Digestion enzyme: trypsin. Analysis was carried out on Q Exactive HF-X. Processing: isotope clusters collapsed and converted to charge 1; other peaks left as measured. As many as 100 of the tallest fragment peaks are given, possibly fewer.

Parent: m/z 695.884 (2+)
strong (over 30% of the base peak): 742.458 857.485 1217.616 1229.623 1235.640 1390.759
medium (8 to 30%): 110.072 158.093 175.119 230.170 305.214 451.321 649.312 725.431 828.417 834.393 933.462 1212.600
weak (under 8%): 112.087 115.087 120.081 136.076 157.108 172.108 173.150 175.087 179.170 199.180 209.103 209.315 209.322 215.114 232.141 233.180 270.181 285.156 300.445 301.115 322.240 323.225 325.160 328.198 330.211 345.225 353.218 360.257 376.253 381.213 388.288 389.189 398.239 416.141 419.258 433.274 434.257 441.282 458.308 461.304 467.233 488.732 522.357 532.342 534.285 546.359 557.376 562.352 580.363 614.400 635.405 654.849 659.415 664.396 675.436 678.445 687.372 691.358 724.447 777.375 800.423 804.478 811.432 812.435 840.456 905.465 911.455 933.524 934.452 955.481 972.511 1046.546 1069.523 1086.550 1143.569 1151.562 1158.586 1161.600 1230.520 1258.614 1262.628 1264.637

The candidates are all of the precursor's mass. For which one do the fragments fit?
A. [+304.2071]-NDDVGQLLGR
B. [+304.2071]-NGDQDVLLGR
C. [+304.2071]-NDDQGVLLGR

C fits best. Matching b and y ions: 12 for A, 10 for B and 16 for C.

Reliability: firm
Peak annotations: 112.087 [immonium R-17]; 157.108 [y1-18]; 158.093 [y1-17]; 175.119 [y1]; 215.114 [y2-17]; 232.141 [y2]; 270.181 [GVL internal]; 285.156 [QGV internal]; 301.115 [DQG internal]; 305.214 [whole tag]; 328.198 [y3-17]; 345.225 [y3]; 398.239 [QGVL internal]; 416.141 [DDQG internal]; 419.258 [b1]; 441.282 [y4-17]; 458.308 [y4]; 534.285 [b2]; 557.376 [y5]; 614.400 [y6]; 649.312 [b3]; 687.372 [prec-17^2]; 725.431 [y7-17]; 742.458 [y7]; 777.375 [b4]; 834.393 [b5]; 840.456 [y8-17]; 857.485 [y8]; 905.465 [a6]; 933.462 [b6]; 955.481 [y9-17]; 972.511 [y9]; 1046.546 [b7]; 1390.759 [prec]